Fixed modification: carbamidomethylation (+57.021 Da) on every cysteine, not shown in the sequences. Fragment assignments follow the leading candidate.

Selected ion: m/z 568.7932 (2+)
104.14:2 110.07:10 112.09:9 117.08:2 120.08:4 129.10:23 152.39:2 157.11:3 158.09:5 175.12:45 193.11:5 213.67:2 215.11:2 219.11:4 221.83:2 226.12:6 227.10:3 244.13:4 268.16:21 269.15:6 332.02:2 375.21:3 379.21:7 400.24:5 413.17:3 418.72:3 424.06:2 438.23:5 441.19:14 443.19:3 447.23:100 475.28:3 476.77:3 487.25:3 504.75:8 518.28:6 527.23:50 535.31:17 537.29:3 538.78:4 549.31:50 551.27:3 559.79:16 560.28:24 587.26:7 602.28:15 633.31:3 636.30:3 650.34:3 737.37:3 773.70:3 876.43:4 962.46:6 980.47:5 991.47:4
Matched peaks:
175.12  y1 +R
535.31  y4 +FGR
650.34  y5 +D
375.21  y6^2 +V
418.72  y7^2 +S
447.23  y8^2 +G
504.75  y9^2 +D
244.13  b2 +KD
487.25  b5 +GSV
602.28  b6 +D
962.46  b9 +FGR
157.11  y1-H2O
158.09  y1-NH3
518.28  y4-NH3
633.31  y5-NH3
876.43  y8-NH3
438.23  y8-H2O^2
991.47  y9-NH3
226.12  b2-H2O
227.10  b2-NH3
559.79  precursor-H2O^2
560.28  precursor-NH3^2
112.09  immonium R-NH3
120.08  immonium F
Candidates: {"KDGSVDFGRR": 0.99}
Mods: none | Theoretical neutral mass: 1135.5734 Da | Precursor mass error: -1.4 ppm | Explained intensity: 54% | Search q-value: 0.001 | Protein: Fibrinogen beta chain (LOC106578170, A0A1S3NAJ7) | Residues: 282-291 | Residues whose order the peaks leave open: F7-R9

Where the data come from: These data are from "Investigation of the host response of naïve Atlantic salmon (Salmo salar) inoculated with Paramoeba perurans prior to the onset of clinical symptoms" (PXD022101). Sample source (organism): Salmo salar. Experimental condition: material: blood serum. Protease: trypsin. Fragmentation was carried out by HCD, with Q Exactive as the instrument.